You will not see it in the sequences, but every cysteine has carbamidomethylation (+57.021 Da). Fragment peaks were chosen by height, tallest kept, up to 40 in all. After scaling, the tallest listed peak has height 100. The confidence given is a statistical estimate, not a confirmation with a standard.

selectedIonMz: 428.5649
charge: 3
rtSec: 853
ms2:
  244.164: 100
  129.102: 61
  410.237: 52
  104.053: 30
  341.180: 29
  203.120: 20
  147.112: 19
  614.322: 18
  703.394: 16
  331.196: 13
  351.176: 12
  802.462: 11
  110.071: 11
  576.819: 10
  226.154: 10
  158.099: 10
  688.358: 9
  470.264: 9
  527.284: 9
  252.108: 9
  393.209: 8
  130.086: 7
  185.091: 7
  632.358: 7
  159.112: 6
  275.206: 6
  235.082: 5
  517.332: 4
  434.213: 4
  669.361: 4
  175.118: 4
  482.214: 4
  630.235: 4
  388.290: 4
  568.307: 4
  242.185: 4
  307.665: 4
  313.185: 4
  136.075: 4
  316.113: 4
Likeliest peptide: MVNHVADELKK (near certain, 99%)
Precursor mass error: +2.0 ppm; Bond coverage: 10 of 10; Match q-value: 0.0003
Annotated peaks: 147.11 y1; 275.21 y2; 388.29 y3; 517.33 y4; 632.36 y5; 703.39 y6; 802.46 y7; 470.26 y8 2+; 527.28 y9 2+; 576.82 y10 2+; 482.21 b4; 129.10 y1-H2O; 130.09 y1-NH3; 568.31 y10-NH3 2+; 203.12 a2; 316.11 int(ADE); 351.18 int(VNH); 104.05 M immonium; 110.07 H immonium

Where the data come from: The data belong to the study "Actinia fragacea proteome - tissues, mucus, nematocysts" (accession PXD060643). Sample origin: Actinia fragacea. Recorded for this sample: extract: SDT buffer protein extract, trypsin digest. Proteolytic enzyme: trypsin. Tandem mass spectra were obtained on Q Exactive HF.